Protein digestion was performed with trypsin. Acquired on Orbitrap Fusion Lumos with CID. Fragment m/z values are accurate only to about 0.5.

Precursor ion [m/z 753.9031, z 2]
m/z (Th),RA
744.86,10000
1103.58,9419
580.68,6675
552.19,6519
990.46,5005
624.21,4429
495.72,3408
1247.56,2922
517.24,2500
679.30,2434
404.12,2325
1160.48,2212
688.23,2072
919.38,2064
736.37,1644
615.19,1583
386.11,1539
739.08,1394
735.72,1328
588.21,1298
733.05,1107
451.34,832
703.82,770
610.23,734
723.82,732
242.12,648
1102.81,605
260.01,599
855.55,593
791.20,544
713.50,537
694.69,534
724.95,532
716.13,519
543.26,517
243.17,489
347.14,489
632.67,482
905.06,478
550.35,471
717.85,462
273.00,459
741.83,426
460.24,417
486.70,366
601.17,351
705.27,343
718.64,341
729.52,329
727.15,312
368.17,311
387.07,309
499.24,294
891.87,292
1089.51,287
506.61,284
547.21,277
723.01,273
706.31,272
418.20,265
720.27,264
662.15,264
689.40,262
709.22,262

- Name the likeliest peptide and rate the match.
  [TMTpro]-IEDEQALGSQL (prob. 99%)

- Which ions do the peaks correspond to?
  242.12 = y2-H2O | 260.01 = y2 | 347.14 = y3 | 386.11 = y4-H2O | 404.12 = y4 | 418.20 = b1 | 499.24 = y5-H2O | 517.24 = y5 | 547.21 = b2 | 588.21 = y6 | 662.15 = b3 | 744.86 = precursor-H2O^2 | 791.20 = b4 | 919.38 = b5 | 990.46 = b6 | 1089.51 = y10 | 1103.58 = b7 | 1160.48 = b8 | 1247.56 = b9

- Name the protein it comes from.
  Myosin-7 (MYH7, P12883), residues 1094 to 1104.

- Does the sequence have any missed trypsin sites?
  No.

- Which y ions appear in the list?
  y2, y3, y4, y5, y6 and y10.

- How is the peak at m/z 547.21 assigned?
  The peak at m/z 547.21 is the ion b2, which here means the first 2 residues (IE), charge 1+.